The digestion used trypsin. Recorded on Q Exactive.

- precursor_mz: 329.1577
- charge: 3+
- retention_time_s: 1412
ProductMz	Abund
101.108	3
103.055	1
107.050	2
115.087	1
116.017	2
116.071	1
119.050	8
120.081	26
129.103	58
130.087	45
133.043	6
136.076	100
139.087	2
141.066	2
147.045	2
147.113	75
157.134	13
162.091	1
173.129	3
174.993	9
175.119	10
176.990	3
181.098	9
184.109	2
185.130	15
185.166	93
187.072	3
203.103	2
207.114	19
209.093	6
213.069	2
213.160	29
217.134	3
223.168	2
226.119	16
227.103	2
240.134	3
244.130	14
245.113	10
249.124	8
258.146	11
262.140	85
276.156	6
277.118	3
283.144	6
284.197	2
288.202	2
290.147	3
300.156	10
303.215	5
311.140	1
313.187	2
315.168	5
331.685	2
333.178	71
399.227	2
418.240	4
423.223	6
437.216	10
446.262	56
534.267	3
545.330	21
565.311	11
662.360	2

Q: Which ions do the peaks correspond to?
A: 147.11 y(1) +K | 303.22 y(2) +R | 418.24 y(3) +D | 565.31 y(4) +F | 662.36 y(5) +P | 331.69 y(5)^2 | 129.10 y(1)-H2O | 130.09 y(1)-NH3 | 101.11 immonium K | 120.08 immonium F | 133.04 immonium C(cam) | 136.08 immonium Y

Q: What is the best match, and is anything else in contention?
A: {"YC(cam)PFDRK": "secure"}